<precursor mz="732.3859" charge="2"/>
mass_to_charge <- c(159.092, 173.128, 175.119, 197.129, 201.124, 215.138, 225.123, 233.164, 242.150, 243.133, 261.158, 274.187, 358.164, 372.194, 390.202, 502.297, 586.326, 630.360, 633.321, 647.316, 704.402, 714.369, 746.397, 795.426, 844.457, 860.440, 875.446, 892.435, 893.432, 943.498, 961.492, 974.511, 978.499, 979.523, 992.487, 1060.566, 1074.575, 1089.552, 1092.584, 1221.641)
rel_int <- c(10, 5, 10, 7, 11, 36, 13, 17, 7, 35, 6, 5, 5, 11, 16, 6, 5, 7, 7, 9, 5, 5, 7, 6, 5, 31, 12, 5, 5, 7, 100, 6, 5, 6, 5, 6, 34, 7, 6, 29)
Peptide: ELFITETQEVVR (prob. 0.99)
Modified residues: none; Chemical formula: C65H106N16O22; Precursor error: -6.5 ppm; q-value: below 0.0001
Explained peaks: y(1) 175.12 | y(2) 274.19 | y(4) 502.30 | y(5) 630.36 | y(7) 860.44 | y(8) 961.49 | y(9) 1074.58 | y(10) 1221.64 | b(2) 243.13 | b(3) 390.20 | y(6)-NH3 714.37 | b(2)-H2O 225.12 | b(3)-H2O 372.19 | b(5)-H2O 586.33 | a(2) 215.14 | int LF-CO 233.16 | int LF 261.16

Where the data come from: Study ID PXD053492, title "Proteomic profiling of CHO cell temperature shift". Organism(s): Cricetulus griseus. The protease here was trypsin. The instrument was Orbitrap Eclipse, and the fragmentation method was HCD.